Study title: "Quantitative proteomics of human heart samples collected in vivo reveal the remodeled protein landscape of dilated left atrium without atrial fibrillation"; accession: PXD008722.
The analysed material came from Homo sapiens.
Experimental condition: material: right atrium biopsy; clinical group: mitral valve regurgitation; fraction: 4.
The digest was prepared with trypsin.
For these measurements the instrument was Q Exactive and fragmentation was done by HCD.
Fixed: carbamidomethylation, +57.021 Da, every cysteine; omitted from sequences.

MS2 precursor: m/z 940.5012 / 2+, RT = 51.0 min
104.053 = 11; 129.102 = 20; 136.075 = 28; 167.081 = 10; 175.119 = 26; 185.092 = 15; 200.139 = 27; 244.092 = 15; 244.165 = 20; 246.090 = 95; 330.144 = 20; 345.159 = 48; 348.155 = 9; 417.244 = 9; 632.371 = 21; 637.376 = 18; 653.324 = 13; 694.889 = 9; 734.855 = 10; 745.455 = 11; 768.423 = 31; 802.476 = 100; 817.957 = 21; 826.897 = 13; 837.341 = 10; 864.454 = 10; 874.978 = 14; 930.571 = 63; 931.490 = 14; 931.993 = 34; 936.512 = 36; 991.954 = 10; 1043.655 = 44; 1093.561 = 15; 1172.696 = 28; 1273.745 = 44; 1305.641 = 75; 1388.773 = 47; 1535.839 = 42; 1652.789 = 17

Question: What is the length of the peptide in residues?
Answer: Residue count: 16.

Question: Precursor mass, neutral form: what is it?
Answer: A neutral mass of 1878.988 Da follows from (m/z − 1.00728) × 2.

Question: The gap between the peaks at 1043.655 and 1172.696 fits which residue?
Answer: Gap 129.041: glutamate (E), residue mass 129.043.

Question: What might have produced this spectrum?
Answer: MNVFDTELKGLSKIER (prob. 99%)

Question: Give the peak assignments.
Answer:
175.119 → y1
417.244 → y3
632.371 → y5
745.455 → y6
802.476 → y7
930.571 → y8
1043.655 → y9
1172.696 → y10
1273.745 → y11
637.376 → y11(2+)
1388.773 → y12
694.889 → y12(2+)
1535.839 → y13
768.423 → y13(2+)
817.957 → y14(2+)
874.978 → y15(2+)
246.090 → b2
345.159 → b3
837.341 → b7
931.490 → precursor-18(2+)
931.993 → precursor-17(2+)
104.053 → imm M